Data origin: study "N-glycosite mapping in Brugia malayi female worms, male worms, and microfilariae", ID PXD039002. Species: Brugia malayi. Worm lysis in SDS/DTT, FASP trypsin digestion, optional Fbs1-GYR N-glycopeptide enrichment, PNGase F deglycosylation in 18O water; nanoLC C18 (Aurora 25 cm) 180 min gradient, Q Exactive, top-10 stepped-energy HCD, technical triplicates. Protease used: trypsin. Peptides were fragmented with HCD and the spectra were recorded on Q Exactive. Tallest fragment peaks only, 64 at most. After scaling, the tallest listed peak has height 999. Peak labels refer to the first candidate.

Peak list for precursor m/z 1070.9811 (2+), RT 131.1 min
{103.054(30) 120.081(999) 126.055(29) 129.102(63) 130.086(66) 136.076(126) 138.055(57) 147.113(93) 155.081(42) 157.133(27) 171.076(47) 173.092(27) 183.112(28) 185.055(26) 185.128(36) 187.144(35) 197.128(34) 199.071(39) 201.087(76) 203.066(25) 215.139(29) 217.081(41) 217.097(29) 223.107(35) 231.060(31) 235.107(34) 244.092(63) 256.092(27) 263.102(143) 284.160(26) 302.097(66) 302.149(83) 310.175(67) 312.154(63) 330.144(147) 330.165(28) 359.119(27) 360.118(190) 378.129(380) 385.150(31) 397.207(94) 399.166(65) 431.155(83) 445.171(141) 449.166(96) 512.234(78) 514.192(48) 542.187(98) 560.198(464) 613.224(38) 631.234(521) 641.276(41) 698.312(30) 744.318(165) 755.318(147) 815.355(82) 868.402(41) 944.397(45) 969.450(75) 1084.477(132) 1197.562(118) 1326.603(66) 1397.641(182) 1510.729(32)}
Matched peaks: {"y1": 147.113, "y2": 310.175, "y3": 397.207, "y4": 512.234, "y5": 641.276, "y6": 755.318, "y7": 868.402, "y8": 969.450, "y9": 1084.477, "y10": 1197.562, "y11": 1326.603, "y12": 1397.641, "y13": 1510.729, "b3": 330.144, "b4": 445.171, "b5": 560.198, "b6": 631.234, "b7": 744.318, "b8": 815.355, "b9": 944.397, "y1-H2O": 129.102, "y1-NH3": 130.086, "b5-H2O": 542.187, "b6-H2O": 613.224, "a2": 155.081, "a3": 302.149, "int AI-CO": 157.133, "int AE-CO": 173.092, "int DS-H2O": 185.055, "int AI": 185.128, "int TL-CO": 187.144, "int TL-H2O": 197.128, "int DT-H2O": 199.071, "int AE": 201.087, "int DS": 203.066, "int TL": 215.139, "int DT": 217.081, "int DD": 231.060, "int FD-CO": 235.107, "int NE": 244.092, "int FD": 263.102, "int DDA": 302.097, "int LDT-H2O": 312.154, "int LDT": 330.165, "int NED": 359.119, "int FDD": 378.129, "int AFDD": 449.166, "imm. F": 120.081, "imm. Y": 136.076}
Peptide call: [-17.0265]-QAFDDAIAELDTLNEDSYK (secure, 99%)
PTMs: cyclisation to pyroglutamate on the N-terminus | Chemical formula: C93H137N21O37 | Monoisotopic mass: 2139.9484 Da | Error: -0.4 ppm | Matched intensity: 88% | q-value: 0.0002 | Precursor neutral mass: 2139.948 Da